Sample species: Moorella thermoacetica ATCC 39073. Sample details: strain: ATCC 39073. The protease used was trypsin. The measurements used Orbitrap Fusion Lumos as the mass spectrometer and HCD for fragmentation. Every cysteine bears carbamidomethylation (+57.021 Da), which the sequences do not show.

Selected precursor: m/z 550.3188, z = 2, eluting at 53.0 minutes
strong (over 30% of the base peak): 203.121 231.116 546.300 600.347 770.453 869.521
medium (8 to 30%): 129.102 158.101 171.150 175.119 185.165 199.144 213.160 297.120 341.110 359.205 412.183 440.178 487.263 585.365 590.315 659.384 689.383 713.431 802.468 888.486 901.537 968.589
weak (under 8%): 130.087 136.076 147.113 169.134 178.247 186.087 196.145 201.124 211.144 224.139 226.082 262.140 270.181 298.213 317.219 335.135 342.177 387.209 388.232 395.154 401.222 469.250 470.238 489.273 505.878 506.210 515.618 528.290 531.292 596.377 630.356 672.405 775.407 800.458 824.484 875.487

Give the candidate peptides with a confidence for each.
MVVGLIQPSR
Conf.: 0.99

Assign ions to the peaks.
171.150 int. VV-CO; 175.119 y1; 199.144 int. VV; 203.121 a2; 231.116 b2; 270.181 int. VGL; 342.177 y3-NH3; 359.205 y3; 387.209 b4; 469.250 y4-H2O; 470.238 y4-NH3; 487.263 y4; 600.347 y5; 713.431 y6; 770.453 y7; 869.521 y8; 968.589 y9

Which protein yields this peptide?
ABC transporter related protein (Moth_0406, Q2RLE9), residues 52 to 61 (shared; other genes: 1).